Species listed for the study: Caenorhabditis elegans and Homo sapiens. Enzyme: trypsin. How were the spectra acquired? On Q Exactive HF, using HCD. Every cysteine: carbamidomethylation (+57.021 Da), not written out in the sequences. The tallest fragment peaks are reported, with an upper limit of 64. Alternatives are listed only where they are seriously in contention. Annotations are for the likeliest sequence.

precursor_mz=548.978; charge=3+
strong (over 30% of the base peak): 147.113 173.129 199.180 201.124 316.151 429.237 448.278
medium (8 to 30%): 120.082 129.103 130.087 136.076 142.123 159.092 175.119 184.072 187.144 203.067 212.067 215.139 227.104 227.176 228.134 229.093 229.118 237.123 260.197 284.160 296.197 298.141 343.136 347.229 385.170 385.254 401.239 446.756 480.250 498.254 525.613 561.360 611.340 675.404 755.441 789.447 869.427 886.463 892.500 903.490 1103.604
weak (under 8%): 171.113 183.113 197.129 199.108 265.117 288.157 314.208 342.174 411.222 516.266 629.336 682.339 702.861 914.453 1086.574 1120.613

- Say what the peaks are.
  - 147.113: y1 +K
- 260.197: y2 +I
- 347.229: y3 +S
- 448.278: y4 +T
- 561.360: y5 +L
- 675.404: y6 +N
- 789.447: y7 +N
- 903.490: y8 +N
- 1103.604: y10 +SI
- 201.124: b2 +IS
- 316.151: b3 +D
- 429.237: b4 +L
- 129.103: y1-H2O
- 130.087: y1-NH3
- 886.463: y8-NH3
- 1086.574: y10-NH3
- 183.113: b2-H2O
- 298.141: b3-H2O
- 411.222: b4-H2O
- 611.340: b6-H2O
- 173.129: a2
- 288.157: a3
- 401.239: a4
- 187.144: int. LT-CO
- 197.129: int. LT-H2O
- 199.180: int. LI-CO
- 203.067: int. SD
- 215.139: int. LT
- 227.176: int. LI
- 228.134: int. IN
- 229.093: int. NN
- 229.118: int. DL
- 296.197: int. LIS-H2O
- 314.208: int. LIS
- 342.174: int. INN
- 343.136: int. NNN

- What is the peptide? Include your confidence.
  ISDLISINNNLTSIK
Match confidence: confident

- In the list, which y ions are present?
  y1, y2, y3, y4, y5, y6, y7, y8 and y10.

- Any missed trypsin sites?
  Zero missed sites.